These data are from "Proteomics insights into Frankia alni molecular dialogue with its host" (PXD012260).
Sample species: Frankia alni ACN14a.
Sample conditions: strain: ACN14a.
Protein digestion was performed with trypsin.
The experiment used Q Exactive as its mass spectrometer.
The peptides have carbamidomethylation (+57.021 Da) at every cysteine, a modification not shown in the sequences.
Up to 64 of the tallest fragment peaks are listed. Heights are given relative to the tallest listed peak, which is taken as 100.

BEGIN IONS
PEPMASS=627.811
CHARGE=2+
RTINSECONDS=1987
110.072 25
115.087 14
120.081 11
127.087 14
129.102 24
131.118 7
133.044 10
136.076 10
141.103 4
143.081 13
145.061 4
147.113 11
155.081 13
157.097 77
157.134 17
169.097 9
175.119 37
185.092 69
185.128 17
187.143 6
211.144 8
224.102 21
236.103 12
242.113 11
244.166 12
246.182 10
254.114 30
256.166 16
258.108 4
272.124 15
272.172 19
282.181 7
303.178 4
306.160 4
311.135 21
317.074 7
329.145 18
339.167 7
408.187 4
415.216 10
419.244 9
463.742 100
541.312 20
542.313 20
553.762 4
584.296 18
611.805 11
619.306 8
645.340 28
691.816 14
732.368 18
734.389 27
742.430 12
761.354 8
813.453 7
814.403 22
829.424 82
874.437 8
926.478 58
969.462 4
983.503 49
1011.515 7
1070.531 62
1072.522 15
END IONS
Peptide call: SPSGPPSPELMR
ID confidence: high
Chemical formula: C53H87N15O18S; Share of listed intensity explained: 63%; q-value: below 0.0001; Protein: Uncharacterized protein (FRAAL6476, Q0RBT5); Measured neutral mass: 1253.607 Da
Explained peaks: 175.12 [y1] | 306.16 [y2] | 419.24 [y3] | 645.34 [y5] | 732.37 [y6] | 829.42 [y7] | 415.22 [y7^2+] | 926.48 [y8] | 463.74 [y8^2+] | 983.50 [y9] | 1070.53 [y10] | 584.30 [y11^2+] | 185.09 [b2] | 272.12 [b3] | 329.15 [b4] | 254.11 [b3-18] | 311.14 [b4-18] | 408.19 [b5-18] | 157.10 [a2] | 127.09 [int. GP-28] | 145.06 [int. SG] | 155.08 [int. GP] | 224.10 [int. PSG-18] | 242.11 [int. PSG] | 339.17 [int. PSGP]